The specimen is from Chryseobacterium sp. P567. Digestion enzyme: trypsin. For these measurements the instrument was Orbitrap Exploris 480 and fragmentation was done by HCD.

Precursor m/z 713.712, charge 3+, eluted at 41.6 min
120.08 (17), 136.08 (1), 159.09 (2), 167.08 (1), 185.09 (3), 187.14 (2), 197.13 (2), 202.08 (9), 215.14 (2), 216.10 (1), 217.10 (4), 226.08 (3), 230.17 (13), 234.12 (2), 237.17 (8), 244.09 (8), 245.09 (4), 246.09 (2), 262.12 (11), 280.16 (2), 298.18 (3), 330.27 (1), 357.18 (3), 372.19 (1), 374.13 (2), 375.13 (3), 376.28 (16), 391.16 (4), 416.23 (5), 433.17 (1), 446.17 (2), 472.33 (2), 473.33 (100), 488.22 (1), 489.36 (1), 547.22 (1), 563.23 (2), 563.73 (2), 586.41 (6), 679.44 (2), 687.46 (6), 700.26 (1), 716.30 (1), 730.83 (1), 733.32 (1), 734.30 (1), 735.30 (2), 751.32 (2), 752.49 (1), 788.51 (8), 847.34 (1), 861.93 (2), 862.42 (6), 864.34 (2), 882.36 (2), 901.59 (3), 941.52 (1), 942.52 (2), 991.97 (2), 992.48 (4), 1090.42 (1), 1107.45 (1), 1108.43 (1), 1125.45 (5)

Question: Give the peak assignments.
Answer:
y2	473.33
F immonium	120.08
y1	376.28
whole tag	230.17
b2	262.12
y5	788.51
y2++	237.17
internal NE	244.09
y3	586.41
y4	687.46
b10	1125.45
b2-NH3	245.09
b3	391.16
internal NEL	357.18
y6	901.59
internal NE-H2O	226.08
internal MNE	375.13
b7	751.32
internal AMNE	446.17
internal MN	246.09
internal LT-H2O	197.13
b8	882.36
internal LT	215.14
internal LT-CO	187.14
a2	234.12
b3-NH3	374.13
b10-H2O	1107.45
internal NE-CO	216.10
internal MNEL	488.22
b7-H2O	733.32
b10-NH3	1108.43
b7-NH3	734.30

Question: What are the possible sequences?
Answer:
1. FNESTTAMNELLTTLPK(+229.16) [99%]

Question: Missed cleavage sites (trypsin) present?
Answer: None.